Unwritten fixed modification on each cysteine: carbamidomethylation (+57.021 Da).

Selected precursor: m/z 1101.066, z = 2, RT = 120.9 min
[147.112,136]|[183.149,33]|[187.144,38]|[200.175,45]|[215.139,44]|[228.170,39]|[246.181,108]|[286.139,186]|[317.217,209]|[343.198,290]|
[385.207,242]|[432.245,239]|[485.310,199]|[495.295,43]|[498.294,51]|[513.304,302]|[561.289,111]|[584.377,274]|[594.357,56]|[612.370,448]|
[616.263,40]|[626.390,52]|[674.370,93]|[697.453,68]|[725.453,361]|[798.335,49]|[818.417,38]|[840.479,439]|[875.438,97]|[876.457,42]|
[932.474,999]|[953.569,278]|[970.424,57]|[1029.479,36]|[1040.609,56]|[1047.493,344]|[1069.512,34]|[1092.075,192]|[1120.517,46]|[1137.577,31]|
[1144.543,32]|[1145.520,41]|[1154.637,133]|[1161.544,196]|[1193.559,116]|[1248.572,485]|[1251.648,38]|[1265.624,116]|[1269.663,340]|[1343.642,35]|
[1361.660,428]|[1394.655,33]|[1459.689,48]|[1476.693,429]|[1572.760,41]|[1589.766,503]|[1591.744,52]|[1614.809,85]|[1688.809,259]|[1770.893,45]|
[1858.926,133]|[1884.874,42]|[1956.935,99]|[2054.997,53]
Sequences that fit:
  KVDGLVLDLSNN[+0.9840]GGGSLEDAVK (prob. 99%)
Theoretical neutral mass: 2200.1223 Da | Share of listed intensity explained: 89% | Bonds covered: 18 of 21 | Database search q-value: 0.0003
Peak labels:
932.474  y10
1589.766  y16
1248.572  y13
612.370  b6
840.479  b8
1476.693  y15
1361.660  y14
725.453  b7
1047.493  y11
1269.663  b12
513.304  b5
343.198  b3
953.569  b9
584.377  a6
1688.809  y17
385.207  VDGL internal
432.245  y4
317.217  y3
485.310  a5
1161.544  y12
1092.075  prec-H2O^2
286.139  DGL internal
147.112  y1
1154.637  b11
1858.926  y19
561.289  y5
246.181  y2
1956.935  y20-NH3
875.438  y9
674.370  y6
1040.609  b10
594.357  b6-H2O
2054.997  b21
200.175  a2
495.295  b5-H2O
876.457  b18-H2O^2
1572.760  y16-NH3
228.170  b2
818.417  y8
1251.648  b12-H2O
1029.479  y11-H2O
1343.642  y14-H2O

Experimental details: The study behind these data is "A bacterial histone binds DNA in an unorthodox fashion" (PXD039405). The sample: organism: Bdellovibrio bacteriovorus; material: cells; extract: whole cell extract; method: Q Exactive, HCD, 120 min gradient. enzyme=trypsin. How were the ions fragmented? By HCD.